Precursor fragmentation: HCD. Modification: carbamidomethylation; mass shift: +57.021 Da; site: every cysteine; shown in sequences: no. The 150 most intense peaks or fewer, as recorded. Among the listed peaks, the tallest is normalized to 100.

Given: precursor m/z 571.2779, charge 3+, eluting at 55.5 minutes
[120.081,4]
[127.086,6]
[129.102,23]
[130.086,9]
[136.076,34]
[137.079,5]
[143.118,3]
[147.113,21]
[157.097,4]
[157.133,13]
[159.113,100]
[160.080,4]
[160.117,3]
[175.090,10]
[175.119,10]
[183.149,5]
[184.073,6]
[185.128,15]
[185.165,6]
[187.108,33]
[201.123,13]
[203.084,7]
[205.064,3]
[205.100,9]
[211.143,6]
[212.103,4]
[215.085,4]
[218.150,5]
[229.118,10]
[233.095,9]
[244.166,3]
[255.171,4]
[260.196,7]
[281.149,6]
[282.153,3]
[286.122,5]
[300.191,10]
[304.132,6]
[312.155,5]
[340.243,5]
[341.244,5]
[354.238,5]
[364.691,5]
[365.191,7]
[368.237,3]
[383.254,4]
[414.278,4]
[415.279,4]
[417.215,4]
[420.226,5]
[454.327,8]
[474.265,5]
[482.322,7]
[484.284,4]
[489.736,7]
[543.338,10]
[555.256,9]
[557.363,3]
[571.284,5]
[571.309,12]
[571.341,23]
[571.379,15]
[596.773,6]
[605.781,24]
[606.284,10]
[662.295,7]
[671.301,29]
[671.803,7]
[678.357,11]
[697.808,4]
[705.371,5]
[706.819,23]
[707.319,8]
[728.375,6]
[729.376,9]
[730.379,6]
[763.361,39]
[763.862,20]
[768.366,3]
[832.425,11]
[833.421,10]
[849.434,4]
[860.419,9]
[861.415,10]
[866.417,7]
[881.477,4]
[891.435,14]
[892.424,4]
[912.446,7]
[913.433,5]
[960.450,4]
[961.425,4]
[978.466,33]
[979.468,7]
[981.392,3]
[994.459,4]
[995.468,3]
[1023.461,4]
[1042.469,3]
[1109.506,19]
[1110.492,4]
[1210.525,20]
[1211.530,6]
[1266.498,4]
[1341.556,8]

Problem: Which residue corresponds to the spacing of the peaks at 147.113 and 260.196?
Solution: A residue mass of 113.084, that of leucine or isoleucine (L/I), matches the observed gap of 113.083.

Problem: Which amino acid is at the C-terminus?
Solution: K, that is, lysine.

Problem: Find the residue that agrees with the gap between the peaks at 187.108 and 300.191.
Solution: The gap is 113.083, which matches leucine or isoleucine (L/I), residue mass 113.084.

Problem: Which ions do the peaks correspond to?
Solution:
* 147.113 = y1+ +K
* 260.196 = y2+ +L
* 420.226 = y3+ +C
* 705.371 = y5+ +RE
* 891.435 = y7+ +GE
* 978.466 = y8+ +S
* 489.736 = y8++
* 1109.506 = y9+ +M
* 555.256 = y9++
* 605.781 = y10++ +T
* 671.301 = y11++ +M
* 706.819 = y12++ +A
* 763.361 = y13++ +L
* 187.108 = b2+ +SV
* 300.191 = b3+ +L
* 129.102 = y1-H2O+
* 130.086 = y1-NH3+
* 960.450 = y8-H2O+
* 596.773 = y10-H2O++
* 662.295 = y11-H2O++
* 697.808 = y12-H2O++
* 159.113 = a2+
* 157.133 = internal-LA-CO
* 175.090 = internal-AM-CO
* 185.128 = internal-LA
* 203.084 = internal-AM
* 205.100 = internal-MT-CO
* 215.085 = internal-MT-H2O
* 233.095 = internal-MT
* 286.122 = internal-AMT-H2O
* 304.132 = internal-AMT
* 417.215 = internal-LAMT
* 160.117 = a2+ isotope
* 606.284 = y10++ isotope
* 671.803 = y11++ isotope
* 707.319 = y12++ isotope
* 763.862 = y13++ isotope
* 979.468 = y8+ isotope

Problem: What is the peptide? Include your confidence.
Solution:
1. SVLAMTMSGERECLK (near certain)

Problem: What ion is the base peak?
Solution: That peak, m/z 159.113, is a2+: the first 2 residues (SV), charge 1+, minus CO.

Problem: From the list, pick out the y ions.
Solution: y1, y2, y3, y5, y7, y8, y9, y10, y11, y12 and y13.

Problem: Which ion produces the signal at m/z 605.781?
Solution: Peak m/z 605.781 -> y10++: the last 10 residues (TMSGERECLK), charge 2+.